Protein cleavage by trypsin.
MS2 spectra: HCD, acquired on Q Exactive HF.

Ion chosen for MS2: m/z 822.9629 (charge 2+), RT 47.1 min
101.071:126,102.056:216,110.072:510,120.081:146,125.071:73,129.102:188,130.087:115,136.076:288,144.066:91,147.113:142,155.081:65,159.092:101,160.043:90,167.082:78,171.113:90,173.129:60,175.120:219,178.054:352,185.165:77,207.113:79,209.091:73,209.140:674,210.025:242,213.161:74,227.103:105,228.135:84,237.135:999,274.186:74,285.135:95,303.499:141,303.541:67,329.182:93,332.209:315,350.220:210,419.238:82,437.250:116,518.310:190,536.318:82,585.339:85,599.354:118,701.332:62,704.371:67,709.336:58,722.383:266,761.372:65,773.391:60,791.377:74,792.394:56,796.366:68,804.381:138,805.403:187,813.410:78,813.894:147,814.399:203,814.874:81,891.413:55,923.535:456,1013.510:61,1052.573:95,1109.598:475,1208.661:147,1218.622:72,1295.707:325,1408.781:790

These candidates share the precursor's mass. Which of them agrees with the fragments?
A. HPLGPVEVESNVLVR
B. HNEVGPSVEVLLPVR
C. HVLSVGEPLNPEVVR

Final answer: C, HVLSVGEPLNPEVVR. b and y ions that find a matching peak: 2 for A, 2 for B and 14 for C.

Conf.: 0.99
Matched peaks: 237.135 is b2; 1408.781 is y13; 209.140 is a2; 110.072 is immonium H; 1109.598 is y10; 923.535 is y8; 1295.707 is y12; 332.209 is b3-H2O; 722.383 is b7; 175.120 is y1; 102.056 is immonium E; 350.220 is b3; 518.310 is b5-H2O; 1208.661 is y11; 599.354 is y5; 437.250 is b4; 227.103 is EP internal; 1052.573 is y9; 228.135 is LN internal; 536.318 is b5; 419.238 is b4-H2O; 185.165 is VL-CO internal; 274.186 is y2; 213.161 is VL internal; 209.091 is EP-H2O internal; 704.371 is b7-H2O